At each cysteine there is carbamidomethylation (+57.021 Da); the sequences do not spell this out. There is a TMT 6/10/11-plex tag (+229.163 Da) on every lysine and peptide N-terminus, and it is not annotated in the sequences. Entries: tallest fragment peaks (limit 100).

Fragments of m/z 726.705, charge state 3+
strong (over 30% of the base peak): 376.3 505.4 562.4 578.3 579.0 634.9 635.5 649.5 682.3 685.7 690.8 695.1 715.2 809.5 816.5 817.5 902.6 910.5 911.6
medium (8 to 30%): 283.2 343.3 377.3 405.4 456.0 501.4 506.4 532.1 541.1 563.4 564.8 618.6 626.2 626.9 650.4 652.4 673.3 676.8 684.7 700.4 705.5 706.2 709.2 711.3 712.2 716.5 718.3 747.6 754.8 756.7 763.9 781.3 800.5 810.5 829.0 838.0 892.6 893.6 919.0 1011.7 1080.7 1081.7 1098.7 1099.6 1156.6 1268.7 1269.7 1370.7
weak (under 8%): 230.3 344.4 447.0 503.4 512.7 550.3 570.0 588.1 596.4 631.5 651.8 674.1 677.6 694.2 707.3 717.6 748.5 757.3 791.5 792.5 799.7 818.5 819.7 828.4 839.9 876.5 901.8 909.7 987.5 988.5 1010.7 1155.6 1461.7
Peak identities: 343.3 (b(1)+) | 376.3 (y(1)+) | 377.3 (y(1)+ isotope) | 405.4 (y(5)++) | 456.0 (y(6)++) | 505.4 (y(2)+) | 506.4 (y(2)+ isotope) | 541.1 (y(8)++ or b(8)-H2O++) | 562.4 (y(3)+) | 563.4 (y(3)+ isotope) | 578.3 (b(9)++) | 631.5 (y(4)-H2O+) | 634.9 (b(10)++) | 649.5 (y(4)+) | 650.4 (y(4)+ isotope) | 682.3 (y(11)++) | 685.7 (b(11)++) | 791.5 (y(5)-H2O+) | 809.5 (y(5)+) | 810.5 (y(5)+ isotope) | 816.5 (b(5)+) | 910.5 (y(6)+) | 911.6 (y(6)+ isotope) | 1080.7 (y(8)+) | 1098.7 (b(8)+) | 1155.6 (b(9)+) | 1268.7 (b(10)+)
Call: LPCDTPGQGLTCSGEK (0.99)
Modified residues: only the fixed ones | Calculated mass: 2177.0862 Da | Cleavages seen: 10 of 15 | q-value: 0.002 | From protein: Nuclear receptor coactivator 3 (NCOA3, Q9Y6Q9) | Protein positions: 20-35 | Organism: Homo sapiens | Precursor neutral mass: 2177.093 Da | Order taken from the database: P2-T5, P6-Q8

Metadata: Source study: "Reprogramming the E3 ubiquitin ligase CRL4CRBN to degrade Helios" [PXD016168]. This sample is of Homo sapiens origin. Sample details: run type: fraction series; strain: Jurkat; material: cells; health: T-cell acute lymphoblastic leukemia cell line; time: 4 hours; tmt channels: vehicle (DMSO) x3, ALV1 1 µM, ALV2 1 µM; fraction: 16. Digestion of the proteins employed trypsin. Instrument: Orbitrap Fusion Lumos; fragmentation: CID. Fragment m/z values are accurate only to about 0.5.